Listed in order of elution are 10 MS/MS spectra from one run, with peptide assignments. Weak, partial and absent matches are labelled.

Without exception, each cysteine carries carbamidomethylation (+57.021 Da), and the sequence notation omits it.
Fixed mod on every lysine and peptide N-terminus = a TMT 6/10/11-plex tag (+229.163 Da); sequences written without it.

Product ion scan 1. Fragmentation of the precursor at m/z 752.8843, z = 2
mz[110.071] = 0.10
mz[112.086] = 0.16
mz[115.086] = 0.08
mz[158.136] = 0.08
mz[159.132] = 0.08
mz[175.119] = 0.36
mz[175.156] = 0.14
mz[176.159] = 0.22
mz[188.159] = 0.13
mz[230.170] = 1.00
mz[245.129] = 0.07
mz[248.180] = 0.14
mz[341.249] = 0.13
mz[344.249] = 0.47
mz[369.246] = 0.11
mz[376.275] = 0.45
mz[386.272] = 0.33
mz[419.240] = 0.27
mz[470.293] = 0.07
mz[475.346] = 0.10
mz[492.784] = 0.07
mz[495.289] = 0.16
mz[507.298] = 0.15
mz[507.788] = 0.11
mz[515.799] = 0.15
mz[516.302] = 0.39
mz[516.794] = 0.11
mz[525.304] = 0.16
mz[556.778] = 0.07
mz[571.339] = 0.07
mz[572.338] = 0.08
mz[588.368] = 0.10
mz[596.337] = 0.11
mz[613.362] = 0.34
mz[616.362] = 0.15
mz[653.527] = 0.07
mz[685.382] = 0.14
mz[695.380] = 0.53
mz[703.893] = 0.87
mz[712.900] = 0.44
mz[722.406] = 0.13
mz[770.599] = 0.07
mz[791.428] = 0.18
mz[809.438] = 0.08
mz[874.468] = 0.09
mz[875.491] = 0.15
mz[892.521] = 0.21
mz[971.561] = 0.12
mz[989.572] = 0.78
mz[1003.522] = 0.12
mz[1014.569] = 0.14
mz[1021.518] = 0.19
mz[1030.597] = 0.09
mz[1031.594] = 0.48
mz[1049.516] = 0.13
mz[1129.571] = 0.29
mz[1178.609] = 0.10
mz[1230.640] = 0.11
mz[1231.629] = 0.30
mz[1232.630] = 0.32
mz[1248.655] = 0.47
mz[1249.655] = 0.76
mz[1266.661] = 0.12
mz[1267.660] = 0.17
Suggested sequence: RTES[+79.9663]SCVK, very high
Error: +1.2 ppm | Bond coverage: 5 of 7 | From protein: E3 ubiquitin-protein ligase TRIP12 (TRIP12, Q14669) | Order taken from the database: T2-E3, S5-C6
Assignments: 376.28 y_1+, 475.35 y_2+, 722.41 y_4+, 386.27 b_1+, 616.36 b_3+, 791.43 y_5-H3PO4+, 1021.52 y_7-H3PO4+, 470.29 b_2-NH3+, 685.38 b_4-H3PO4+, 588.37 a_3+, 703.89 precursor-H3PO4++, 112.09 immonium R-NH3, 230.17 cleaved tag

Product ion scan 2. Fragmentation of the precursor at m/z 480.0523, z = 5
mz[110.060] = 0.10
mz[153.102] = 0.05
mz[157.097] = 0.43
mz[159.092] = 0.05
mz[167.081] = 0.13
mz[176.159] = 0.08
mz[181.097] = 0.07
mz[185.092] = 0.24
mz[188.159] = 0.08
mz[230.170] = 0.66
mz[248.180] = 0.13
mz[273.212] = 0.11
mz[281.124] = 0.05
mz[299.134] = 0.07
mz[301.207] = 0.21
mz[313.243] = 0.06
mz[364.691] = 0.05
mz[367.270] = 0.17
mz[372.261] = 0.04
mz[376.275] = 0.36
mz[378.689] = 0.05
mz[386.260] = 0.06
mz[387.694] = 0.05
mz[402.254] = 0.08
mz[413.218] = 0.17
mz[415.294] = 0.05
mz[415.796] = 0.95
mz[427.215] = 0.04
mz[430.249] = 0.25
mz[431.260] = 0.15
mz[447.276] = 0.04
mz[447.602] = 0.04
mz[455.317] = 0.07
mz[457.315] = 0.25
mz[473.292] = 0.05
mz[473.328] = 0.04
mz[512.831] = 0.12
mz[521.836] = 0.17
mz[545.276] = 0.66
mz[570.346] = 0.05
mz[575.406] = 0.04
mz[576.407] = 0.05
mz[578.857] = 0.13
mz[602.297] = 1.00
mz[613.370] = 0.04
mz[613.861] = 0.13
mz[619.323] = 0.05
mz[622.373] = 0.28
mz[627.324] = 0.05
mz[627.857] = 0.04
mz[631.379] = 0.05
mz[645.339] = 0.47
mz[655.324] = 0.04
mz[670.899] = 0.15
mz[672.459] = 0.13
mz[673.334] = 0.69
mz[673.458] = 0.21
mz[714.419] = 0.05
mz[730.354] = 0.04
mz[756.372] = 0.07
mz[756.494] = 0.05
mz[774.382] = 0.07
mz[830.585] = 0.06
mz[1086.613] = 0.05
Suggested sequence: AEDGATPSPSNET[+79.9663]PKK, very high
Error: +0.4 ppm | Bond coverage: 9 of 15 | From protein: Myristoylated alanine-rich C-kinase substrate (MARCKS, P29966) | Order taken from the database: P7-T13
Assignments: 376.28 y_1+, 367.27 y_2++, 830.59 y_3+, 415.80 y_3++, 301.21 b_1+, 430.25 b_2+, 545.28 b_3+, 602.30 b_4+, 673.33 b_5+, 774.38 b_6+, 457.32 y_4-H3PO4++, 521.84 y_5-H3PO4++, 578.86 y_6-H3PO4++, 622.37 y_7-H3PO4++, 670.90 y_8-H3PO4++, 714.42 y_9-H3PO4++, 655.32 b_5-H2O+, 756.37 b_6-H2O+, 273.21 a_1+, 402.25 a_2+, 645.34 a_5+, 157.10 int PS-CO, 167.08 int PS-H2O, 185.09 int PS, 281.12 int PSN-H2O, 299.13 int PSN, 455.32 int PK, 230.17 cleaved tag

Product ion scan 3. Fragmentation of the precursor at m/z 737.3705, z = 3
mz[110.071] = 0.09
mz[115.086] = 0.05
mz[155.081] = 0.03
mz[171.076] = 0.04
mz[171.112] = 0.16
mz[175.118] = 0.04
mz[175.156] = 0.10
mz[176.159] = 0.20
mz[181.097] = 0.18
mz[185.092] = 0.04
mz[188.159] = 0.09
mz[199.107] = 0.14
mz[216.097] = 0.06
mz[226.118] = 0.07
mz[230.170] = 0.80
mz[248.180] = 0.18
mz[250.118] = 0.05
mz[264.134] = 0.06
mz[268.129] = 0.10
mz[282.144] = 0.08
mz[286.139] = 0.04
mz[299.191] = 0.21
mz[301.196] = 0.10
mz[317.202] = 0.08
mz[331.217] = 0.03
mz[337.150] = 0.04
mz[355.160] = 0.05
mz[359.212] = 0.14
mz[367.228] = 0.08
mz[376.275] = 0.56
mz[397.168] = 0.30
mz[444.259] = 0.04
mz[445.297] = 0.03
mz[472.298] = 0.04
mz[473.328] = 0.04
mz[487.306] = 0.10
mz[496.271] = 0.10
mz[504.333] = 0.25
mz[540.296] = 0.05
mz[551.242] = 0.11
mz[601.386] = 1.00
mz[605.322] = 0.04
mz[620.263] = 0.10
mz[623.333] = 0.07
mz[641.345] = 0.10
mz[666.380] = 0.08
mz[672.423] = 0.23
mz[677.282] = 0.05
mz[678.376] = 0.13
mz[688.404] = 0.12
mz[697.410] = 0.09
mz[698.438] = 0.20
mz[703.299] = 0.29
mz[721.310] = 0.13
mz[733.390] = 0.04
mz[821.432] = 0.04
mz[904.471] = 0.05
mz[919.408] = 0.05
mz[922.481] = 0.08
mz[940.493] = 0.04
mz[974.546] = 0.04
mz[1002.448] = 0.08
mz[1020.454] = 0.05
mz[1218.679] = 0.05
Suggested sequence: S[+79.9663]PGSTPTTPTSSQAPQK, high
Error: -6.2 ppm | Bond coverage: 8 of 16 | From protein: Nuclear pore complex protein Nup214 (NUP214, P35658) | Order taken from the database: P2-G3, S4-T10, S12-Q13
Assignments: 376.28 y_1+, 504.33 y_2+, 601.39 y_3+, 301.20 y_3++, 672.42 y_4+, 444.26 y_6++, 974.55 y_7+, 605.32 y_16+++, 397.17 b_1+, 551.24 b_3+, 487.31 y_2-NH3+, 821.43 y_14-H2O++, 540.30 b_4-H3PO4+, 620.26 b_4-H2O+, 641.35 b_5-H3PO4+, 721.31 b_5-H2O+, 919.41 b_7-H2O+, 940.49 b_8-H3PO4+, 1020.45 b_8-H2O+, 155.08 int PG, 171.11 int TP-CO, 181.10 int TP-H2O, 199.11 int TP, 216.10 int SQ, 226.12 int PQ, 268.13 int STP-H2O, 286.14 int STP, 230.17 cleaved tag

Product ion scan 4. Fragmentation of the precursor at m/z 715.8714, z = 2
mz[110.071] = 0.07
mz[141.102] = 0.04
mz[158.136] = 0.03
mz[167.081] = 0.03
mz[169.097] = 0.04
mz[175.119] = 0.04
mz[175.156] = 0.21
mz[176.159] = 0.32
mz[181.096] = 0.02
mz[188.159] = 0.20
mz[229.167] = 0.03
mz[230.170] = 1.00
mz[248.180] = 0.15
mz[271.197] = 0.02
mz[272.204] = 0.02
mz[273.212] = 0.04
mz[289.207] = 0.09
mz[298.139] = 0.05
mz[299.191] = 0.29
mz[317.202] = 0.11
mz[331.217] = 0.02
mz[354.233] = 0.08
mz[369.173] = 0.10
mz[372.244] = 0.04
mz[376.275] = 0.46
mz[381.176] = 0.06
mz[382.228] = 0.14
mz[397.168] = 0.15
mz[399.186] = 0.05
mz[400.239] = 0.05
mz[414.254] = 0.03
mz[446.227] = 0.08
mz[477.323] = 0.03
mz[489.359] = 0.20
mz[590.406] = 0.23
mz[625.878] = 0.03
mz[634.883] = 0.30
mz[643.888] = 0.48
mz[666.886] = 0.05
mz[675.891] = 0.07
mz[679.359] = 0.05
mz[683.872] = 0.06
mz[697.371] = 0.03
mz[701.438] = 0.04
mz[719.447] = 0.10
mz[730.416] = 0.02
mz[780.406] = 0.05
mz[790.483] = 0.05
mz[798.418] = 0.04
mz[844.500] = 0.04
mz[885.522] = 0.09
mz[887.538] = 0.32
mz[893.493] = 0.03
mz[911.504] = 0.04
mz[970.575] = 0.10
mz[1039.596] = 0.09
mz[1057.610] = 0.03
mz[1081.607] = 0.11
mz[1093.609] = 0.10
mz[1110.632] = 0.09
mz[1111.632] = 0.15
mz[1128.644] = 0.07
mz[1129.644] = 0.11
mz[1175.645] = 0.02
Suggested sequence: S[+79.9663]M[+15.9949]PAETIK, very high
Error: -0.8 ppm | Bond coverage: 7 of 7 | From protein: Protein bicaudal C homolog 1 (BICC1, Q9H694) | Order taken from the database: none
Assignments: 376.28 y_1+, 489.36 y_2+, 590.41 y_3+, 719.45 y_4+, 790.48 y_5+, 887.54 y_6+, 397.17 b_1+, 701.44 y_4-H2O+, 970.58 y_7-CH4SO+, 446.23 b_2-H3PO4+, 369.17 a_1+, 666.89 precursor-H3PO4++, 683.87 precursor-CH4SO++, 298.14 int PAE, 399.19 int PAET, 230.17 cleaved tag

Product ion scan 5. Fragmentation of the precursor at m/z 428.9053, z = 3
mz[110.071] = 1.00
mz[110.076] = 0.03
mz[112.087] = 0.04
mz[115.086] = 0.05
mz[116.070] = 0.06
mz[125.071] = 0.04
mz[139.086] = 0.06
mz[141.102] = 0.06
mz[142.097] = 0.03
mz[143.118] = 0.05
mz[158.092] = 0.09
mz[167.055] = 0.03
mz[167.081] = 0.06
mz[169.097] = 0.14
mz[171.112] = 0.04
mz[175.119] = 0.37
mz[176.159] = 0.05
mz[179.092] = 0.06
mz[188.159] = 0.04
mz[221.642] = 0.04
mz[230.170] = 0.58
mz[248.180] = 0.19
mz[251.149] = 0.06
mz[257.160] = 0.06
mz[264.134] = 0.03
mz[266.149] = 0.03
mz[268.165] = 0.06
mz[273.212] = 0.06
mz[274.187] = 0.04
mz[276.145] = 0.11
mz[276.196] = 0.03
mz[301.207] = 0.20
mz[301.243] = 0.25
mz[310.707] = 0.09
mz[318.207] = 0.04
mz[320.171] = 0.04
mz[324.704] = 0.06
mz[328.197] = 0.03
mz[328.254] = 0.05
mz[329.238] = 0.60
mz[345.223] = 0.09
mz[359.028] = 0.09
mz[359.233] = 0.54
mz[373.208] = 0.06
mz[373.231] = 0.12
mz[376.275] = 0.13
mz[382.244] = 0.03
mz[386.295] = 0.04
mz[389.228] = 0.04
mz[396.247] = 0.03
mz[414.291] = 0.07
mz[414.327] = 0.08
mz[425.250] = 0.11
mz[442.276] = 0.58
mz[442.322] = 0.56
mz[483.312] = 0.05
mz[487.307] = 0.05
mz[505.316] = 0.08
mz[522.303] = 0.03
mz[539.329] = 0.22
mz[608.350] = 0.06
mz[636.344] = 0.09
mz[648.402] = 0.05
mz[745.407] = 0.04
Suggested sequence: VLHS[+79.9663]PPAVR, very high
Error: -1.0 ppm | Bond coverage: 7 of 8 | From protein: Microtubule cross-linking factor 1 (MTCL1, Q9Y4B5) | Order taken from the database: H3-S4
Assignments: 175.12 y_1+, 274.19 y_2+, 345.22 y_3+, 442.28 y_4+, 221.64 y_4++, 539.33 y_5+, 329.24 b_1+, 442.32 b_2+, 158.09 y_1-NH3+, 257.16 y_2-NH3+, 328.20 y_3-NH3+, 425.25 y_4-NH3+, 522.30 y_5-NH3+, 608.35 y_6-H3PO4+, 745.41 y_7-H3PO4+, 373.21 y_7-H3PO4++, 648.40 b_4-H3PO4+, 324.70 b_4-H3PO4++, 373.23 b_5-H3PO4++, 301.24 a_1+, 414.33 a_2+, 396.25 precursor-H3PO4+++, 141.10 int PA-CO, 143.12 int AV-CO, 169.10 int PA, 171.11 int AV, 251.15 int LH, 266.15 int PPA, 268.17 int PAV, 110.07 immonium H, 112.09 immonium R-NH3, 230.17 cleaved tag

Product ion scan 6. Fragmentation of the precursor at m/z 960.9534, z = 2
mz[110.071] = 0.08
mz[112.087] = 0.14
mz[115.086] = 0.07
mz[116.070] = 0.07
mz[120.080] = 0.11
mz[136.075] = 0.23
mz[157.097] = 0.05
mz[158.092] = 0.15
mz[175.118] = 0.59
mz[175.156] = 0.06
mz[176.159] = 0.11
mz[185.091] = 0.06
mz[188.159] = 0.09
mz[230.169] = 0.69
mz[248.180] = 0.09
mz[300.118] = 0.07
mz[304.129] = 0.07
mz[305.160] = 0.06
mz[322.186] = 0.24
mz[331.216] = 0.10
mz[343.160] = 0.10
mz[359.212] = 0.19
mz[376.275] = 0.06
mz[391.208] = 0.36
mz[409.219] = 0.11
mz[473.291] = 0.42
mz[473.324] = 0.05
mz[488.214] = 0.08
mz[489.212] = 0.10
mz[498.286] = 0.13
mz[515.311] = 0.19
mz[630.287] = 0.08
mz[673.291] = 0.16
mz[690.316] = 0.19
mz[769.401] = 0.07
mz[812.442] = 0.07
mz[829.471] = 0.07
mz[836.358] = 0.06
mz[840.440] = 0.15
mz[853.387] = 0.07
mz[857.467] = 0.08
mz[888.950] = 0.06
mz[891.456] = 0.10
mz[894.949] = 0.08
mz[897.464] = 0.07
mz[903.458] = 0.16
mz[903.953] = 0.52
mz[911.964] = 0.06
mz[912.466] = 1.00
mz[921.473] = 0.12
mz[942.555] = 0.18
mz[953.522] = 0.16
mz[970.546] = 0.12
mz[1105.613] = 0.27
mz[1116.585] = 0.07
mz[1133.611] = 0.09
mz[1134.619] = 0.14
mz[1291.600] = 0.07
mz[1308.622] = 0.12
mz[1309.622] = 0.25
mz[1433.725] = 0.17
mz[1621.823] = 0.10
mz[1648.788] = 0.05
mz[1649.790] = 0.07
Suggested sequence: ERPSSAIYPSDS[+79.9663]FR, moderate; else ERPSSAIYPS[+79.9663]DSFR, very low
From protein: Rho guanine nucleotide exchange factor 2 (ARHGEF2, Q92974)
Assignments (top candidate): 175.12 y_1+, 322.19 y_2+, 359.21 b_1+, 515.31 b_2+, 857.47 b_6+, 970.55 b_7+, 1133.61 b_8+, 158.09 y_1-NH3+, 305.16 y_2-NH3+, 391.21 y_3-H3PO4+, 690.32 y_6-H3PO4+, 853.39 y_7-H3PO4+, 1308.62 y_12-H3PO4+, 498.29 b_2-NH3+, 769.40 b_5-NH3+, 840.44 b_6-NH3+, 953.52 b_7-NH3+, 1116.59 b_8-NH3+, 331.22 a_1+, 829.47 a_6+, 942.56 a_7+, 1105.61 a_8+, 911.96 precursor-H3PO4++, 300.12 int PSD, 343.16 int PSSA, 112.09 immonium R-NH3, 120.08 immonium F, 136.08 immonium Y, 230.17 cleaved tag

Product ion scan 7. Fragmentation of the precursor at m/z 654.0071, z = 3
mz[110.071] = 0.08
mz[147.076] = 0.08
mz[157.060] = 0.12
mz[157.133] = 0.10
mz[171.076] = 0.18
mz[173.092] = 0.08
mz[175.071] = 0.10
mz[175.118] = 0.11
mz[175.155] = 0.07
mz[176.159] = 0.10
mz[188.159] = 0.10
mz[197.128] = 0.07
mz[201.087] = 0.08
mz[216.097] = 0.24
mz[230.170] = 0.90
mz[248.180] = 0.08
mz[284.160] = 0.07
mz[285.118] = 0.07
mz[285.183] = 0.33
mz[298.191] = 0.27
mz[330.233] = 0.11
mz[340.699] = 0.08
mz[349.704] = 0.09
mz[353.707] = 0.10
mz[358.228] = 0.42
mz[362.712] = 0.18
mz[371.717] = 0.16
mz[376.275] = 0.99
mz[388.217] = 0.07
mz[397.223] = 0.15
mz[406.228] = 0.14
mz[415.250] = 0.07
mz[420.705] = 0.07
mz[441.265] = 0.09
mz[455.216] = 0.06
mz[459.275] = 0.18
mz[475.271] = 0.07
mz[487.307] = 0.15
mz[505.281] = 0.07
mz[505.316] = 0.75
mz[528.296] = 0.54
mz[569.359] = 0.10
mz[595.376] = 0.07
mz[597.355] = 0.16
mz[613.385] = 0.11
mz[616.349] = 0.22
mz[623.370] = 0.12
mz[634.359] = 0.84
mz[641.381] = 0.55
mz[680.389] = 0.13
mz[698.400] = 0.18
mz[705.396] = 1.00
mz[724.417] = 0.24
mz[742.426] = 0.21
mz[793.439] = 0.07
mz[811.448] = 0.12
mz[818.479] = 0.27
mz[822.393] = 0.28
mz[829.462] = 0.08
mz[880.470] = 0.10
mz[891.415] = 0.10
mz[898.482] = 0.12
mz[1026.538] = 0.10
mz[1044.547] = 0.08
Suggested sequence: QTS[+79.9663]LTSSQLAEEK, very high
Error: +1.4 ppm | Bond coverage: 7 of 12 | From protein: Angiomotin-like protein 1 (AMOTL1, Q8IY63) | Order taken from the database: S3-Q8
Assignments: 376.28 y_1+, 505.32 y_2+, 634.36 y_3+, 705.40 y_4+, 818.48 y_5+, 358.23 b_1+, 459.28 b_2+, 487.31 y_2-H2O+, 616.35 y_3-H2O+, 441.27 b_2-H2O+, 528.30 b_3-H3PO4+, 641.38 b_4-H3PO4+, 742.43 b_5-H3PO4+, 822.39 b_5-H2O+, 829.46 b_6-H3PO4+, 1044.55 b_8-H3PO4+, 330.23 a_1+, 147.08 int SS-CO, 157.06 int SS-H2O, 173.09 int AE-CO, 175.07 int SS, 201.09 int AE, 216.10 int SQ, 230.17 cleaved tag

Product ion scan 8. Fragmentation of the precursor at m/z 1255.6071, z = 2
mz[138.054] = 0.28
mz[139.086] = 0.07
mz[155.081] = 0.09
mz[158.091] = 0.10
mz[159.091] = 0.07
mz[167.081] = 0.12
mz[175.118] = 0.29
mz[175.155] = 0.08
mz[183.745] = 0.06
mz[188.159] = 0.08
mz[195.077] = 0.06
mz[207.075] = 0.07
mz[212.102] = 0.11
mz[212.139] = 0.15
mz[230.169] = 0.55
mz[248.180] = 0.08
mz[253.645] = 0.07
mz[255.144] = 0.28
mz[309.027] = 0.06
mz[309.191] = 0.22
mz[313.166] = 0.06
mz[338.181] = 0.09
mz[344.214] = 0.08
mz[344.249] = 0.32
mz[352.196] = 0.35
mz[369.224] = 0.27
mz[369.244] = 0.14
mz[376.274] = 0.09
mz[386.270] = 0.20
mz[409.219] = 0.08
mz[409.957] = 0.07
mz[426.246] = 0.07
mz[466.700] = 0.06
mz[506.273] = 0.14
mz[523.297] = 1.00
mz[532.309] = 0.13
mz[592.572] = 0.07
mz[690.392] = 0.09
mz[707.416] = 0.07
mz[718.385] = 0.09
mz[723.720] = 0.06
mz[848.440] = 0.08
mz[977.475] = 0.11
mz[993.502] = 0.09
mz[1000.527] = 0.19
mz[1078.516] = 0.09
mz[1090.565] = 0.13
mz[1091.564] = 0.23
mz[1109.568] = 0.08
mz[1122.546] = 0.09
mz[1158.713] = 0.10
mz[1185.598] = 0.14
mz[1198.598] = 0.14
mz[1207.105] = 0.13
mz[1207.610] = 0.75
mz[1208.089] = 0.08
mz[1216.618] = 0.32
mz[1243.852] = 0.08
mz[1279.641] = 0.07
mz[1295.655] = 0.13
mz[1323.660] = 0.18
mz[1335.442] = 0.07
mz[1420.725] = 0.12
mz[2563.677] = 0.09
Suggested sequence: RYWEEETVPTTAGAS[+79.9663]PGPPR, moderate; else RYWEEETVPTT[+79.9663]AGASPGPPR, very low; else RYWEEETVPT[+79.9663]TAGASPGPPR, very low
From protein: WD repeat-containing protein 46 (WDR46, O15213)
Assignments (top candidate): 175.12 y_1+, 369.22 y_3+, 426.25 y_4+, 523.30 y_5+, 386.27 b_1+, 993.50 b_5+, 1122.55 b_6+, 158.09 y_1-NH3+, 255.14 y_2-NH3+, 352.20 y_3-NH3+, 409.22 y_4-NH3+, 506.27 y_5-NH3+, 1090.57 y_12-H3PO4+, 532.31 b_2-NH3+, 718.39 b_3-NH3+, 707.42 a_3+, 159.09 immonium W, 230.17 cleaved tag

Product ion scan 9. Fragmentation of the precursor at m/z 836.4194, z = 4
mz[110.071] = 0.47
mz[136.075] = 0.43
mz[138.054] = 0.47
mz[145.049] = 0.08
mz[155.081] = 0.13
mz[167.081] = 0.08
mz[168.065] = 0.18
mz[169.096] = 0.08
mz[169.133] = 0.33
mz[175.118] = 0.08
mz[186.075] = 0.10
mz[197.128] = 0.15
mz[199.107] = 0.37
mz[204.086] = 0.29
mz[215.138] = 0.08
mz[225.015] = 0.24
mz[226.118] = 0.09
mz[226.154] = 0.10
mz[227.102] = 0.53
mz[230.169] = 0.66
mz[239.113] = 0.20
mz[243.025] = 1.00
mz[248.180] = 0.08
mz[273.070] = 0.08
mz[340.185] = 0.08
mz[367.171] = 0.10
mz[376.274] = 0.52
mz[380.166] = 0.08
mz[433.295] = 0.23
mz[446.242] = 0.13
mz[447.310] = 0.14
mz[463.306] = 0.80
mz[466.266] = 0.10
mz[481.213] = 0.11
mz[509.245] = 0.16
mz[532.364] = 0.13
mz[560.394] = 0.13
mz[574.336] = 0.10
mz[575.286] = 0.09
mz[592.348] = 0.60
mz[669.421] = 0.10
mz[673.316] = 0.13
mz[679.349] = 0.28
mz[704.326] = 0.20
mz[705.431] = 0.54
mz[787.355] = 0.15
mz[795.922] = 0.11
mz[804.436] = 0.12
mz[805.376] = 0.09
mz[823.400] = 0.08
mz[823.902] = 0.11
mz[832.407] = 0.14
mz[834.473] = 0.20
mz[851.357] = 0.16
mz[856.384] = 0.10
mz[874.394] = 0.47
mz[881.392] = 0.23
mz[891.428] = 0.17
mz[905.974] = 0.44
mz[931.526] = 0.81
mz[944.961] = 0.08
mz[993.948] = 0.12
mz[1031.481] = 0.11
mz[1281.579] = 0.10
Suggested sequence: SEEETS[+79.9663]PLVTHQNPAGPVASAPELESK, high
Error: +1.5 ppm | Bond coverage: 13 of 26 | From protein: Neutral amino acid transporter A (SLC1A4, P43007) | Order taken from the database: S1-E2, S6-V9, T10-N13, P14-G16, P17-A21
Assignments: 376.27 y_1+, 463.31 y_2+, 592.35 y_3+, 705.43 y_4+, 834.47 y_5+, 931.53 y_6+, 466.27 y_6++, 446.24 b_2+, 575.29 b_3+, 704.33 b_4+, 805.38 b_5+, 1281.58 b_9+, 881.39 b_13++, 993.95 b_16++, 574.34 y_3-H2O+, 874.39 b_6-H3PO4+, 832.41 b_13-H3PO4++, 944.96 b_16-H3PO4++, 155.08 int GP, 169.10 int PA, 169.13 int PV-CO, 197.13 int PV, 199.11 int PE-CO, 226.12 int PAG, 227.10 int PE, 239.11 int TH, 340.19 int PEL, 367.17 int THQ, 380.17 int HQN, 481.21 int THQN, 110.07 immonium H, 230.17 cleaved tag

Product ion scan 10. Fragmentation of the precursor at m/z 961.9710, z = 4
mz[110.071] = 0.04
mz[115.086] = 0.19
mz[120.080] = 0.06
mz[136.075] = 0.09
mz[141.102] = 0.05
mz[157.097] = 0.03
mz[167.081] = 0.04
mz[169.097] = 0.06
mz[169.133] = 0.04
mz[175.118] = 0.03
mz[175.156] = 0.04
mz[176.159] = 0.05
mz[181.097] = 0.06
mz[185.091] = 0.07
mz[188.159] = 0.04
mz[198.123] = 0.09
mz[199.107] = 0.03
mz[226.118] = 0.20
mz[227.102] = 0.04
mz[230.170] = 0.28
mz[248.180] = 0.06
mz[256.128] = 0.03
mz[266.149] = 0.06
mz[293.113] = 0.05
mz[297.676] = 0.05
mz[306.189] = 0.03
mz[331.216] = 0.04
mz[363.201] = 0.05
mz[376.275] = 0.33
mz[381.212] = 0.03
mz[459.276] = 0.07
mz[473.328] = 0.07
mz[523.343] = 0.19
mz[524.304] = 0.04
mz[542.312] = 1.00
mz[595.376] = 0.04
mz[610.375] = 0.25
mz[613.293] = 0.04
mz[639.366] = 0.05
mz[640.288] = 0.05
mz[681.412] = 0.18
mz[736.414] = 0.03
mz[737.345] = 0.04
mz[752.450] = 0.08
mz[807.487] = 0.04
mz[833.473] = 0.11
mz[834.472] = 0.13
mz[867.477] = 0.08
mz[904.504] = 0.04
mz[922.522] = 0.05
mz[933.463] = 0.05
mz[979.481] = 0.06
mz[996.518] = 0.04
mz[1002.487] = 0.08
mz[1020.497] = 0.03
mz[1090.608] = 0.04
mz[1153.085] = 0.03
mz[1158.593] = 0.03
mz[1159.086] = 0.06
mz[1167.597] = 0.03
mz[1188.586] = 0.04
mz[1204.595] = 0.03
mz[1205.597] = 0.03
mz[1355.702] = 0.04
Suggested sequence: TQT[+79.9663]PPVSPAPQPTEERLPSS[+79.9663]PVYEDAASFK, moderate; else TQT[+79.9663]PPVSPAPQPTEERLPS[+79.9663]SPVYEDAASFK, very low; else TQT[+79.9663]PPVSPAPQPT[+79.9663]EERLPSSPVYEDAASFK, very low
From protein: Src substrate cortactin (CTTN, Q14247)
Assignments (top candidate): 376.28 y_1+, 523.34 y_2+, 610.38 y_3+, 681.41 y_4+, 752.45 y_5+, 867.48 y_6+, 996.52 y_7+, 1355.70 y_10+, 331.22 b_1+, 459.28 b_2+, 640.29 b_3+, 737.35 b_4+, 933.46 b_6+, 1020.50 b_7+, 1188.59 b_9+, 1167.60 y_19-H3PO4++, 542.31 b_3-H3PO4+, 639.37 b_4-H3PO4+, 736.41 b_5-H3PO4+, 922.52 b_7-H3PO4+, 1002.49 b_7-H2O+, 1090.61 b_9-H3PO4+, 141.10 int PA-CO, 157.10 int SP-CO, 167.08 int SP-H2O, 169.10 int PA, 181.10 int PT-H2O, 185.09 int SP, 198.12 int PQ-CO, 199.11 int PT, 226.12 int PQ, 256.13 int SPA, 266.15 int PAP, 293.11 int YE, 381.21 int PPVS, 613.29 int PTEER, 120.08 immonium F, 136.08 immonium Y, 230.17 cleaved tag

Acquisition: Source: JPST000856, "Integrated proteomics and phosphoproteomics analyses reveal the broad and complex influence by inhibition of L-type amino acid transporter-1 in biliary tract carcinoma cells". This one is from Homo sapiens. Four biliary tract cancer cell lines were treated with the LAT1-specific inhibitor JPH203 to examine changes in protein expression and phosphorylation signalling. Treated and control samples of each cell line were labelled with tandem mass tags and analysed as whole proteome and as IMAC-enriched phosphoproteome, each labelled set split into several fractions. Sample conditions: strain: KKU-100; material: biliary tract cancer cells; extract: IMAC phosphopeptide enrichment. The digest was prepared with trypsin. MS used: Q Exactive.